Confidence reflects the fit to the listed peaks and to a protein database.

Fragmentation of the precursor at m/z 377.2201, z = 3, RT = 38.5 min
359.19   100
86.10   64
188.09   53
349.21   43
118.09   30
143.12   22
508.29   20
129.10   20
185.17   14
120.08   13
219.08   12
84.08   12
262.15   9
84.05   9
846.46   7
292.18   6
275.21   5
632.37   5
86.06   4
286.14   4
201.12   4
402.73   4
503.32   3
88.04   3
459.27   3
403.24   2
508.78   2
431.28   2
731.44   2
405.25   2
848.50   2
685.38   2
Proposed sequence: LGIDVEVEKK
Confidence: 0.99
Modified residues: none
Chemical formula: C50H88N12O17
Precursor error: -0.5 ppm
Bond coverage: 6 of 9
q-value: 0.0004
Fragment assignments:
m/z 275.21: y2
m/z 503.32: y4
m/z 632.37: y5
m/z 731.44: y6
m/z 846.46: y7
m/z 508.78: y9^2
m/z 129.10: y1-18
m/z 143.12: a2
m/z 286.14: internal GID
m/z 84.05: imm(E-18)
m/z 84.08: imm(K-17)
m/z 86.10: imm(L/I)
m/z 88.04: imm(D)

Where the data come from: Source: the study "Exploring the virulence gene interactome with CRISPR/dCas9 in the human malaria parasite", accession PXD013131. Source organism: Plasmodium falciparum 3D7. Formaldehyde cross-linked ring-stage parasites, nuclear chromatin sonicated, anti-HA immunoprecipitation of dCas9-3HA, on-bead trypsin/LysC digestion, C18 StageTip desalting; nanoLC-MS/MS data-dependent label-free on Q Exactive HF-X. Sample conditions: strain: 3D7. Proteins were digested with trypsin. Instrument: Q Exactive HF-X; fragmentation: HCD.